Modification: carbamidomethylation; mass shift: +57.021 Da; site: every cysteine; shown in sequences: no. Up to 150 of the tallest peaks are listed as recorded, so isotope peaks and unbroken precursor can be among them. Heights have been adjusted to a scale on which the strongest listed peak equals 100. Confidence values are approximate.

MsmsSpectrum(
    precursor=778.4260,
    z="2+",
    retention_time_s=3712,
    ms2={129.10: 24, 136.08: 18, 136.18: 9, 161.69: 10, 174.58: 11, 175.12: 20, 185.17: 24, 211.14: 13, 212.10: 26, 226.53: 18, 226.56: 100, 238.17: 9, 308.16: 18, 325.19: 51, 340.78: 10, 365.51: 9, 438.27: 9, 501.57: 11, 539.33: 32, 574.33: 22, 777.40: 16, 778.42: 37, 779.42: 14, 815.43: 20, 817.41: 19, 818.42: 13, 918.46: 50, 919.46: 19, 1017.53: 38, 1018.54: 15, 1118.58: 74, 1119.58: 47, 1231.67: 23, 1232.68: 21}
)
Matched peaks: 175.12 -> y1, 211.14 -> PL internal, 212.10 -> b2, 308.16 -> b3-NH3, 325.19 -> b3, 438.27 -> b4, 574.33 -> y5, 778.42 -> parent 2+, 817.41 -> y8, 818.42 -> y8 13C, 918.46 -> y9, 919.46 -> y9 13C, 1017.53 -> y10, 1018.54 -> y10 13C, 1118.58 -> y11, 1119.58 -> y11 13C, 1231.67 -> y12, 1232.68 -> y12 13C
Possible identities: {"NPLLTVTGADASQLR": "secure"}
Intensity explained: 61% | Backbone bonds with an ion: 8 of 14 | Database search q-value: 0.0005 | Observed mass: 1554.837 Da | Residues whose order the peaks leave open: N1-P2, G8-D10, A11-L14

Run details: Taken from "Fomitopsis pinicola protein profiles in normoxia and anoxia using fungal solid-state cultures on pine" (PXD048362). The analysed material came from Fomitopsis pinicola. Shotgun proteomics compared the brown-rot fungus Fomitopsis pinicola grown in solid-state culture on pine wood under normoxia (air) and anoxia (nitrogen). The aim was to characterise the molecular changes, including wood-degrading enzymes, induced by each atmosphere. The proteins were cleaved with trypsin. Instrument for these spectra: Orbitrap Exploris 480.